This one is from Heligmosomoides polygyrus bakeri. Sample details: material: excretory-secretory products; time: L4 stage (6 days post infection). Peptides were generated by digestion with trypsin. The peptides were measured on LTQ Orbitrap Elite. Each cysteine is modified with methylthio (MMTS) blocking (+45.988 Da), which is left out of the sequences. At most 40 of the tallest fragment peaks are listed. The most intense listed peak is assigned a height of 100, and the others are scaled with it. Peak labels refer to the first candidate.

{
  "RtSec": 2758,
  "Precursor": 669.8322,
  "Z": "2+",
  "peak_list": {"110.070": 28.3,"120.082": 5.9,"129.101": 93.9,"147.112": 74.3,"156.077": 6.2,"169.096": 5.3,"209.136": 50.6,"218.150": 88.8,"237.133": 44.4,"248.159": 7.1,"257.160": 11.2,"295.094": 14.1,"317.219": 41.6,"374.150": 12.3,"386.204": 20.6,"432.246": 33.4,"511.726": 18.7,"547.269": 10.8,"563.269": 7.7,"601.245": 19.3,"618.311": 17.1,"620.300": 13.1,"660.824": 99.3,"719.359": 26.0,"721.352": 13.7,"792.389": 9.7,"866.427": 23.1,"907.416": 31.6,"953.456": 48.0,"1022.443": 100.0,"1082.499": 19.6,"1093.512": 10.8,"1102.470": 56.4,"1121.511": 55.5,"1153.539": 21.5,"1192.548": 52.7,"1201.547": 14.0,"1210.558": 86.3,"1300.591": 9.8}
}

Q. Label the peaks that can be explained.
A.
y1 +K 147.11
y2 +A 218.15
y3 +V 317.22
y4 +D 432.25
y5 +D 547.27
y6 +A 618.31
y7 +T 719.36
y8 +F 866.43
y9 +S 953.46
y10 +E 1082.50
y11 +A 1153.54
y12 +G 1210.56
b3 +KGA 257.16
b4 +E 386.20
b6 +SF 620.30
b7 +T 721.35
b8 +A 792.39
b9 +D 907.42
b10 +D 1022.44
b10^2 511.73
b11 +V 1121.51
b12 +A 1192.55
y1-H2O 129.10
b2-NH3 169.10
a11 1093.51
precursor-H2O^2 660.82
imm. F 120.08

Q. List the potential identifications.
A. KGAESFTADDVAK - 99%

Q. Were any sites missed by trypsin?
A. After K1; 1 in total.